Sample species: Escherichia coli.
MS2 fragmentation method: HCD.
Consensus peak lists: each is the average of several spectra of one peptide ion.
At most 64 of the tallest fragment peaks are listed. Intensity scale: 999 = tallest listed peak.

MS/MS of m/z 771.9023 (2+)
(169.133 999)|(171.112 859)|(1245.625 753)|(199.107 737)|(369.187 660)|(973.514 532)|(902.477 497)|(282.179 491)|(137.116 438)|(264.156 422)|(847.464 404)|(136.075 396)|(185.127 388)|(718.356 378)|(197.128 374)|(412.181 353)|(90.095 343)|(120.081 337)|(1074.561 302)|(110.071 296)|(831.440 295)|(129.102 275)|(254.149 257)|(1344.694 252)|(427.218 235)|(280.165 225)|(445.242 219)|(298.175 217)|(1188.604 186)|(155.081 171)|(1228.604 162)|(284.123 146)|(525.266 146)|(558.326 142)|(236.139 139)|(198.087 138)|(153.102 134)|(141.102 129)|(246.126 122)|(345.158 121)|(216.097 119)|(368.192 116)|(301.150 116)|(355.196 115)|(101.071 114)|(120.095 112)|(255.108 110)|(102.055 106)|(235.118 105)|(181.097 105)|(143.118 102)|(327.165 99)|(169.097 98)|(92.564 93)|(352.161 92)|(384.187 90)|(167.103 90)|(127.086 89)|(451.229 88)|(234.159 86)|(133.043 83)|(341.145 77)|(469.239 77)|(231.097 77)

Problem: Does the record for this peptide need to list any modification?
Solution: Yes, it is modified: carbamidomethylation on C10 and a heavy SILAC label on R14.

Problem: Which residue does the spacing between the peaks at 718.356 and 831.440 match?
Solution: Between the peaks lies a gap of 113.084, matching leucine or isoleucine (L/I), for which the residue mass is 113.084.

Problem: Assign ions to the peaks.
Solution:
m/z 185.127: y1 +R[+10.0083]
m/z 282.179: y2 +P
m/z 445.242: y3 +Y
m/z 558.326: y4 +I
m/z 718.356: y5 +C[+57.0215]
m/z 831.440: y6 +I
m/z 902.477: y7 +A
m/z 973.514: y8 +A
m/z 1074.561: y9 +T
m/z 1188.604: y10 +N
m/z 1245.625: y11 +G
m/z 1344.694: y12 +V
m/z 199.107: b2 +TP
m/z 298.175: b3 +V
m/z 355.196: b4 +G
m/z 469.239: b5 +N
m/z 1228.604: y11-17
m/z 181.097: b2-18
m/z 280.165: b3-18
m/z 451.229: b5-18
m/z 171.112: a2
m/z 169.133: int(PV-28)
m/z 197.128: int(PV)
m/z 198.087: int(NT-18)
m/z 216.097: int(NT)
m/z 254.149: int(PVG)
m/z 345.158: int(AIC[+57.0215])
m/z 368.192: int(PVGN)
m/z 133.043: C(cam) immonium
m/z 136.075: Y immonium

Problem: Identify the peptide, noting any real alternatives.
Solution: TPVGNTAAIC[+57.0215]IYPR[+10.0083]
ID confidence: 99%

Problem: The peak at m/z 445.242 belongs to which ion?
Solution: Assignment for m/z 445.242: y3, i.e. the last 3 residues (YPR), charge 1+.